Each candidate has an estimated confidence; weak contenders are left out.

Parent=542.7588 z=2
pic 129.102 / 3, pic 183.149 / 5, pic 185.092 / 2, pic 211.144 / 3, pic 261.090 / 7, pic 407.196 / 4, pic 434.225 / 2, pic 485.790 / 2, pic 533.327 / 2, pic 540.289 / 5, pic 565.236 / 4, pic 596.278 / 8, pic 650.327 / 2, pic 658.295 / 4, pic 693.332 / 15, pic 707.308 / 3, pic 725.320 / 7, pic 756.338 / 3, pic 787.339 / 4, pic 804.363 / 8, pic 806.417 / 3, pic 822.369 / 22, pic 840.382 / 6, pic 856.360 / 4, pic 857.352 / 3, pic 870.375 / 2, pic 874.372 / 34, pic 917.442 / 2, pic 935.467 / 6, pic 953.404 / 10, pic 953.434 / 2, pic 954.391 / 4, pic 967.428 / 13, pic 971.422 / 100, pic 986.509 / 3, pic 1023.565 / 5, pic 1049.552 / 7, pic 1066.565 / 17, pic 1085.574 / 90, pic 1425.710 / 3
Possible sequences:
* LPSENHKEM - confident, 99%
Chemical formula: C45H73N13O16S
Error: +1.1 ppm
Bond coverage: 7 of 8
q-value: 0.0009
Protein's organism: Homo sapiens
Neutral mass: 1083.503 Da
Order not fixed by the main ion series: N5-H6
Assignments: 407.196 = y3, 658.295 = y5, 787.339 = y6, 874.372 = y7, 971.422 = y8, 211.144 = b2, 806.417 = b7, 935.467 = b8, 261.090 = y2-H2O, 856.360 = y7-H2O, 857.352 = y7-NH3, 953.404 = y8-H2O, 954.391 = y8-NH3, 917.442 = b8-H2O, 183.149 = a2, 185.092 = int. PS, 565.236 = int. PSENH, 693.332 = int. PSENHK

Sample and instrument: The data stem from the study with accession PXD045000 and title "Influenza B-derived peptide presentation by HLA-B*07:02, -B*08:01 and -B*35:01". Sample source (organism): Homo sapiens. Conditions of this sample: strain: C1R.B*07:02; material: B-lymphoblastoid cells; genotype: transfected with HLA-B*07:02; treatment: uninfected; extract: HLA class I peptides immunopurified with W6/32 antibody; fraction: pool 6. Data were acquired on peptides that had not been treated with a protease. Acquisition instrument: Q Exactive.